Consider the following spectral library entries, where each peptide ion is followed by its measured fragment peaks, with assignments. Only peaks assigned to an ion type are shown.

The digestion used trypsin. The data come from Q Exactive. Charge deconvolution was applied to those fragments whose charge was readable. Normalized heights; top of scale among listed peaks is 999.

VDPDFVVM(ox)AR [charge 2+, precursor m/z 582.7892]
120.08	545	imm(F)
158.09	81	y1-17
175.12	371	y1
187.11	365	a2
215.10	248	b2
246.15	84	y2
328.11	216	int. DPD
329.19	109	y3-64
360.15	619	int. PDF
362.17	63	int. DFV
393.19	199	y3
428.26	585	y4-64
459.22	169	int. PDFV
492.26	874	y4
527.33	517	y5-64
591.33	565	y5
674.39	999	y6-64
738.39	904	y6
789.42	838	y7-64
853.42	790	y7
886.47	445	y8-64
950.47	680	y8
ID confidence: 0.99

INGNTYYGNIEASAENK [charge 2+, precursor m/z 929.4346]
129.10	413	y1-18
130.09	119	y1-17
131.08	64	int. AS-28
136.08	394	imm(Y)
147.11	118	y1
159.08	100	int. AS
172.07	280	int. NG
200.14	108	a2
201.09	58	int. EA
211.11	125	b2-17
216.10	127	int. NT
228.13	462	b2
244.13	185	y2-17
255.11	190	int. GNT-18
261.15	636	y2
273.12	218	int. GNT
285.15	239	b3
286.11	135	int. NGN
372.19	208	y3-18
382.17	98	b4-17
387.16	123	int. NGNT
390.20	155	y3
399.19	127	b4
461.23	287	y4
482.23	79	b5-18
483.22	128	b5-17
548.26	485	y5
619.30	623	y6
646.28	66	b6-17
748.35	543	y7
861.43	296	y8
975.47	80	y9
1032.49	999	y10
1195.55	506	y11
ID confidence: 0.99

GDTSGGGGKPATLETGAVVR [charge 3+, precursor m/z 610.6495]
102.05	44	imm(E)
141.10	60	int. PA-28
145.06	95	a2
159.08	48	int. TG
161.09	116	int. TS-28
169.10	95	int. PA
171.08	205	int. TS-18
173.06	173	b2
175.12	223	y1
186.12	371	int. GK
187.14	59	int. TL-28
189.09	97	int. TS
215.14	37	int. TL
217.08	65	int. DT
228.13	34	int. GAV
230.11	34	int. TGA
243.14	48	int. GGK
256.09	114	b3-18
257.16	48	y2-17
270.14	76	int. PAT
274.10	136	b3
274.19	65	y2
343.12	78	b4-18
373.25	75	y3
444.29	52	y4
501.31	299	y5
602.36	483	y6
731.40	337	y7
778.93	96	y17^2
844.48	88	y8
945.53	131	y9
1016.56	55	y10
1095.61	42	y11-18
1113.62	999	y11
1412.77	59	y15
1451.79	62	y16-18
1469.80	271	y16
ID confidence: 0.99

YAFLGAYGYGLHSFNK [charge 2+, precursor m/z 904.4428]
110.07	162	imm(H)
120.08	999	imm(F)
129.10	147	y1-18
130.09	58	y1-17
136.07	575	imm(Y)
147.11	97	y1
171.11	62	int. LG
191.12	36	int. AF-28
207.11	450	a2
219.11	66	int. AF
225.10	49	int. HS
235.11	886	b2
242.15	75	int. LGA
261.16	213	y2
292.13	126	int. GAY
318.18	91	int. FLG
382.17	466	b3
389.22	39	int. AFLG
495.25	206	b4
593.28	36	y10^2
632.31	170	y5
802.42	140	y7
965.47	63	y8
1005.48	51	y9-17
1022.49	313	y9
1185.56	96	y10
1256.59	43	y11
1313.62	353	b12
1426.68	55	y13
ID confidence: 0.99

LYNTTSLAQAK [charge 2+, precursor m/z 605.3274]
101.07	45	imm(Q)
129.10	257	y1-18
130.09	135	y1-17
136.08	999	imm(Y)
147.11	240	y1
188.10	53	int. NT-28
200.10	80	int. AQ
200.14	47	y2-18
201.12	276	y2-17
216.10	80	int. NT
218.15	100	y2
249.16	621	a2
277.15	152	b2
278.11	69	int. YN
328.20	41	y3-18
329.18	69	y3-17
346.21	59	y3
391.20	23	b3
417.24	145	y4
530.32	54	y5
617.36	161	y6
718.41	150	y7
819.45	115	y8
915.49	23	y9-18
916.47	42	y9-17
933.50	248	y9
1096.56	30	y10
ID confidence: 0.99